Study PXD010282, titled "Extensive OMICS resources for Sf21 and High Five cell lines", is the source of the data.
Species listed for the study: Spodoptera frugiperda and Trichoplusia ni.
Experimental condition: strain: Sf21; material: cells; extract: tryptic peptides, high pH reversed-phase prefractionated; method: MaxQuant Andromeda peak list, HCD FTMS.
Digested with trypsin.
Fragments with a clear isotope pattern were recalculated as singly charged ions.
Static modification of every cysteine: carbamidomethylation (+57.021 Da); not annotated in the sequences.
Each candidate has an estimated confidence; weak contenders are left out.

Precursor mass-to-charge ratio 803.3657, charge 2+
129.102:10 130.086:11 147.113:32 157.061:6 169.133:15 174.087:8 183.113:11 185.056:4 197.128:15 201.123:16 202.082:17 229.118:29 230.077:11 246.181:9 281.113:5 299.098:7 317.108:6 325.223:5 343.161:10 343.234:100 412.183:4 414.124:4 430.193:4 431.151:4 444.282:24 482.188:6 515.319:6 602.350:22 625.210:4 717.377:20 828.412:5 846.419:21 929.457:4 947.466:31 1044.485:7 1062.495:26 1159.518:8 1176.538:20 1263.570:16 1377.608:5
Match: LDNSNDTEDSATPVK (very high, 99%)
Formula: C64H104N18O30
Precursor mass error: +0.2 ppm
Intensity explained: 93%
Cleavages seen: 13 of 14
Identified fragments: 129.102 y1-H2O, 130.086 y1-NH3, 147.113 y1, 169.133 int PV-CO, 174.087 int NS-CO, 197.128 int PV, 201.123 a2, 202.082 int NS, 229.118 b2, 230.077 int DN, 246.181 y2, 299.098 int DNS-H2O, 317.108 int DNS, 325.223 y3-H2O, 343.161 b3, 343.234 y3, 412.183 b4-H2O, 430.193 b4, 431.151 int DNSN, 444.282 y4, 515.319 y5, 602.350 y6, 717.377 y7, 828.412 y8-H2O, 846.419 y8, 929.457 y9-H2O, 947.466 y9, 1044.485 y10-H2O, 1062.495 y10, 1159.518 y11-NH3, 1176.538 y11, 1263.570 y12, 1377.608 y13